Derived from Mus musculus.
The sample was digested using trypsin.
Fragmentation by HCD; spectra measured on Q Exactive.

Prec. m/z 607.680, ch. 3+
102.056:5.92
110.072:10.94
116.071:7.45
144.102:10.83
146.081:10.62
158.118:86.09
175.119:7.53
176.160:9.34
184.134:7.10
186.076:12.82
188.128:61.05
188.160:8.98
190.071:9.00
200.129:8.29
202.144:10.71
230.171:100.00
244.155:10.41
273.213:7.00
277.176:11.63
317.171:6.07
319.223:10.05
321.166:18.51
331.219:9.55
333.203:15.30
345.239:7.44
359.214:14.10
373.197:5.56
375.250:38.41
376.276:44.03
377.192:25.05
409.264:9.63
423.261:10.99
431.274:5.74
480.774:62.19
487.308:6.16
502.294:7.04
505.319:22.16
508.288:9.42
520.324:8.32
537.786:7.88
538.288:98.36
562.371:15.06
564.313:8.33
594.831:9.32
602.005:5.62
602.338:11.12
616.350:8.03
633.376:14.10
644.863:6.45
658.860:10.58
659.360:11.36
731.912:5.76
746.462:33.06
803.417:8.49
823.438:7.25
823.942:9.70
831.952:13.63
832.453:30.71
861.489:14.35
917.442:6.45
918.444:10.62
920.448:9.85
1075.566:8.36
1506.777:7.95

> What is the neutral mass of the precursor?
1820.018 Da, from (m/z − 1.00728) × 3.

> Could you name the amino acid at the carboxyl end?
Lysine (K).

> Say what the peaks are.
376.276 y1 +K[+229.1629], 505.319 y2 +E, 633.376 y3 +Q, 746.462 y4 +L, 861.489 y5 +D, 731.912 y8^2 +K[+229.1629]ED, 359.214 b1 +[+229.1629]-E, 423.261 b3^2 +K[+229.1629]E, 480.774 b4^2 +D, 1075.566 b5 +D, 538.288 b5^2, 594.831 b6^2 +L, 658.860 b7^2 +Q, 487.308 y2-H2O, 244.155 y2-H2O^2, 616.350 y3-NH3, 331.219 a1, 602.005 prec-NH3^3, 602.338 int. K[+229.1629]ED, 102.056 imm. E, 230.171 intact tag, 659.360 b7^2+i

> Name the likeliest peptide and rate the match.
[+229.1629]-EK[+229.1629]EDDLQEK[+229.1629] (confidence 99%)

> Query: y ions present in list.
y1, y2, y3, y4, y5 and y8.

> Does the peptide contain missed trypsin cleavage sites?
Number missed: 1, directly after K2.

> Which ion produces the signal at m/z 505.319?
The identity of the m/z 505.319 peak is y2: the last 2 residues (EK), charge 1+.

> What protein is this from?
A-kinase anchor protein 9 (Akap9, Q70FJ1), residues 740 to 748.